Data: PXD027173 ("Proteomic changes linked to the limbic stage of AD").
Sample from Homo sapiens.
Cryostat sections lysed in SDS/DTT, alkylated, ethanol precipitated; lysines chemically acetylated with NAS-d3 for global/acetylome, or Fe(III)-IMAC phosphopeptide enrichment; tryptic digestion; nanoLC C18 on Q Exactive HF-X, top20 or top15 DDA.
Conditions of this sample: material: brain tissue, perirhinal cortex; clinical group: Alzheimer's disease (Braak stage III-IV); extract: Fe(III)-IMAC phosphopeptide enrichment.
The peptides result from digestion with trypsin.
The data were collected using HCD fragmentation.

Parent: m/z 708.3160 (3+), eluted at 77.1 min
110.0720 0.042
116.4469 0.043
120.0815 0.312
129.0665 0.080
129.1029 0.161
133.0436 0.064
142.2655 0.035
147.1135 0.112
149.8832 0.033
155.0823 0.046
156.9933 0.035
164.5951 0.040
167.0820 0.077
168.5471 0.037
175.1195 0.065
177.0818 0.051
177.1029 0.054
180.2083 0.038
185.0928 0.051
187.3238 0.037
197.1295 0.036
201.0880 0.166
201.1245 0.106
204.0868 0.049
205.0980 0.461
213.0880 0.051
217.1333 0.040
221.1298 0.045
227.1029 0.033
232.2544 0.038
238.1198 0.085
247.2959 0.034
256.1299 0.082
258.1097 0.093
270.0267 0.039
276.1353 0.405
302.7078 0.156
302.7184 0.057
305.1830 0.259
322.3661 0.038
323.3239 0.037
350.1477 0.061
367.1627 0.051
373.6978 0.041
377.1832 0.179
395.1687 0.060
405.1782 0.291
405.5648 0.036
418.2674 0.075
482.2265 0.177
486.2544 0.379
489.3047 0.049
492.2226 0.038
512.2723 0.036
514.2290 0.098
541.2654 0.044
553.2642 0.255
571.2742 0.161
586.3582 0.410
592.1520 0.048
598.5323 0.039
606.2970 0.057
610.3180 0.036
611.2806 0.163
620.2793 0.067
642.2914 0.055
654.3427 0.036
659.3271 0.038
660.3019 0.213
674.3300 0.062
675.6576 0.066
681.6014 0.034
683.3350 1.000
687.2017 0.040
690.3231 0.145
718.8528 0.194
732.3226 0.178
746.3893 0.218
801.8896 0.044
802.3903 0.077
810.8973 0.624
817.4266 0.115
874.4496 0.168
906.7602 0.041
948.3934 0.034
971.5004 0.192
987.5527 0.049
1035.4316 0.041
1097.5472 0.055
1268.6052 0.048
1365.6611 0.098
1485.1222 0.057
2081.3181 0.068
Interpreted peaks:
m/z 120.0815: immonium F
m/z 129.0665: int(GA)
m/z 129.1029: y1-H2O
m/z 133.0436: immonium C(cam)
m/z 147.1135: y1
m/z 155.0823: int(PG)
m/z 167.0820: int(PS-H2O)
m/z 177.1029: a2
m/z 185.0928: int(PS)
m/z 201.0880: int(AE)
m/z 201.1245: y4-NH3^2
m/z 205.0980: b2
m/z 227.1029: int(EP)
m/z 238.1198: int(PSA-H2O)
m/z 256.1299: int(PSA)
m/z 258.1097: int(GAE)
m/z 276.1353: b3
m/z 305.1830: y3
m/z 373.6978: y7^2
m/z 377.1832: a4
m/z 405.1782: b4
m/z 418.2674: y4
m/z 486.2544: y10^2
m/z 489.3047: y5
m/z 586.3582: y6
m/z 606.2970: y14-H3PO4^2
m/z 642.2914: b7-H2O
m/z 660.3019: b7
m/z 675.6576: prec-H3PO4^3
m/z 683.3350: y16-H3PO4^2
m/z 718.8528: y17-H3PO4^2
m/z 732.3226: y16^2
m/z 746.3893: y7
m/z 810.8973: y19-H3PO4^2
m/z 817.4266: y8
m/z 874.4496: y9
m/z 971.5004: y10
m/z 1097.5472: y12-H3PO4
m/z 1268.6052: y15-H3PO4
m/z 1365.6611: y16-H3PO4
Candidate: FGAEPSAPGGGGS[Phospho]PGAC[Carbamidomethyl]PALGTK
Match probability: 0.99
Modifications: phosphorylation on S13 and carbamidomethylation on C17; Chemical formula: C87H136N25O33PS; Explained intensity: 70%; Protein match: Reticulon-3 (RTN3, O95197); Taxon: Homo sapiens; Observed mass: 2121.926 Da; Residues whose order the peaks leave open: F1-G2, P5-A7, P8-S13, G21-T22